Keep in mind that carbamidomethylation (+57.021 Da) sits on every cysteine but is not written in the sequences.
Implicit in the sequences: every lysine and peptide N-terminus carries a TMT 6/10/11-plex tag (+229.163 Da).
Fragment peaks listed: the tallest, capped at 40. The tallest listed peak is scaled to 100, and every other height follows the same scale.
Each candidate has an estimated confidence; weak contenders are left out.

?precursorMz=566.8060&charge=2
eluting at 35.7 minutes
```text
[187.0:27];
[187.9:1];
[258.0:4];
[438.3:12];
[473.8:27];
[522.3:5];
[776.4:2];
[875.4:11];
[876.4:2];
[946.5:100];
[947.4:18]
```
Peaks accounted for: 187.0 [y(2)], 258.0 [y(3)], 776.4 [b(5)], 875.4 [b(6)], 876.4 [b(6) 13C], 946.5 [b(7)], 947.4 [b(7) 13C]
Peptide: TETSQVAPA
Estimated probability: 90%
Modified residues: only the fixed ones; Molecular formula: C45[13C]4H82N11[15N]O18; Error: -0.0 ppm; Intensity explained: 78%; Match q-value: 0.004; Protein: Rhodopsin (Rho, P15409); Organism: Mus musculus; Stretches of unproven order: T1-Q5, P8-A9

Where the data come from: organism=Mus musculus. The proteins were cleaved with trypsin. Fragment spectra were generated by CID and measured on Orbitrap Fusion Lumos. Low-resolution MS/MS; allow 0.5 m/z on fragment masses.